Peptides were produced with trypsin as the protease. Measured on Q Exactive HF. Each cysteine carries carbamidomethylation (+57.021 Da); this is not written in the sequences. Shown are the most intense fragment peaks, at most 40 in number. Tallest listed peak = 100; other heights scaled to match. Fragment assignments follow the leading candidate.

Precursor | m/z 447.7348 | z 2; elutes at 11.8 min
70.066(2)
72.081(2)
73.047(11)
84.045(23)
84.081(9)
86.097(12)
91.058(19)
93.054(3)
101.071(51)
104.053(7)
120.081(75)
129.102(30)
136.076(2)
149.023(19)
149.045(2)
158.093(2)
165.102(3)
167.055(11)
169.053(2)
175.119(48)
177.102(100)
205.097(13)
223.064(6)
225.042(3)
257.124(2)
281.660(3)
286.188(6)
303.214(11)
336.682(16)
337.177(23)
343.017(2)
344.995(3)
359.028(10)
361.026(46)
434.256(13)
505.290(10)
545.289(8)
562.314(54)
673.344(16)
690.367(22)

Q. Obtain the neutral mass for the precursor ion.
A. 893.455 Da, which is the difference m/z − 1.00728 multiplied by 2.

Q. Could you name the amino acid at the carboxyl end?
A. Arginine [R].

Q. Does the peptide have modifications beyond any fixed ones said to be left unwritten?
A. None to report.

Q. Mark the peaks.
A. 84.05 = immonium Q-17; 84.08 = immonium K-17; 101.07 = immonium Q; 104.05 = immonium M; 120.08 = immonium F; 158.09 = y1-17; 175.12 = y1; 177.10 = a2; 205.10 = b2; 257.12 = internal QGA; 281.66 = y5(2+); 286.19 = y2-17; 303.21 = y2; 337.18 = y6-17(2+); 434.26 = y3; 505.29 = y4; 545.29 = y5-17; 562.31 = y5; 673.34 = y6-17; 690.37 = y6

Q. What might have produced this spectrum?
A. GFQGAMKR (prob. 0.99)

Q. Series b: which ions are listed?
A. b2.

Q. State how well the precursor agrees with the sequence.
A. The deviation from the calculated m/z of 447.7344 is +1.0 ppm.

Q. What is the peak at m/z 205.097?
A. m/z 205.097 is labelled b2, which refers to the first 2 residues (GF), charge 1+.